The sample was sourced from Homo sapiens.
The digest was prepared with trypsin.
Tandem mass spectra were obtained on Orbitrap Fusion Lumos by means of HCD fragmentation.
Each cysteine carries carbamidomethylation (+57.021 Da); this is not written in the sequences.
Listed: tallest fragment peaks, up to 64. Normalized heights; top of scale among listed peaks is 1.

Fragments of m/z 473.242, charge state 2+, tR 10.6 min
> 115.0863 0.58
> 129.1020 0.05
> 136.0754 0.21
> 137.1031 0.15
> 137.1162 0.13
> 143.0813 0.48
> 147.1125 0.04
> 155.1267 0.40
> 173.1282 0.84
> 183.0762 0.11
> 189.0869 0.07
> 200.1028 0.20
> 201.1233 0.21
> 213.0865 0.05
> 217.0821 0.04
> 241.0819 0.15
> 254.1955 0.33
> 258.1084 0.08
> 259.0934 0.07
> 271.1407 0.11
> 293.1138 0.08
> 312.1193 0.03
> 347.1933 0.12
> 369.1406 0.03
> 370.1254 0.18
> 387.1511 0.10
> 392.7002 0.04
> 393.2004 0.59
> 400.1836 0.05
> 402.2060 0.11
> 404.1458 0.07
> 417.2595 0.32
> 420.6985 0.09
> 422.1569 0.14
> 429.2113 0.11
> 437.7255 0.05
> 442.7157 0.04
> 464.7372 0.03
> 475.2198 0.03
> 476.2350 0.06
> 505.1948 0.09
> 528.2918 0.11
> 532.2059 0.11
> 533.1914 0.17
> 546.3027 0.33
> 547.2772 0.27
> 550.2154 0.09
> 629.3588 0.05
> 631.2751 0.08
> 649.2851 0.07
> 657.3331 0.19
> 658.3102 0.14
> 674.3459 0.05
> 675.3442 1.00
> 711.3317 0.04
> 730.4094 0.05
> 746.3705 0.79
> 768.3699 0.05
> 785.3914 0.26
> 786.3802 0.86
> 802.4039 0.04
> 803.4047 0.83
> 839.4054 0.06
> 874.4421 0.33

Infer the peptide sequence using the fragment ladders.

From precursor m/z 473.242 and charge 2+, the neutral mass comes to 944.469 Da.

The y ions, taken from the C-terminus, build up from water plus a proton (19.018):
y1 155.1267: +136.1089 = K(+8.01)
y2 254.1955: +99.0688 = V
y3 417.2595: +163.0640 = Y
y4 546.3027: +129.0432 = E
y5 675.3442: +129.0415 = E
y6 803.4047: +128.0605 = Q
y7 874.4421: +71.0374 = A
Gap from the last y ion to MH+: 71.03 = A

From the N-terminus, the b series, with one proton (1.007) as its origin:
b2 143.0813: +142.0740 = perhaps A + A
b3 271.1407: +128.0594 = Q
b4 400.1836: +129.0429 = E

The sequence assigned to this spectrum is AAQEEYVK[Label:13C(6)15N(2)], and its computed mass is 944.469 Da.

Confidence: confident
Annotation: a2 115.0863 | imm. Y 136.0754 | y1-H2O 137.1162 | b2 143.0813 | y1 155.1267 | internal AQ 200.1028 | internal EE-H2O 241.0819 | y2 254.1955 | internal QE 258.1084 | internal EE 259.0934 | b3 271.1407 | internal EY 293.1138 | internal QEE-H2O 369.1406 | internal QEE 387.1511 | y6-H2O++ 393.2004 | b4 400.1836 | y6++ 402.2060 | internal EEY-H2O 404.1458 | y3 417.2595 | internal EEY 422.1569 | y7-NH3++ 429.2113 | y7++ 437.7255 | y4-H2O 528.2918 | y4 546.3027 | internal QEEY 550.2154 | y5-H2O 657.3331 | y5 675.3442 | y6-H2O 785.3914 | y6-NH3 786.3802 | y6 803.4047 | y7 874.4421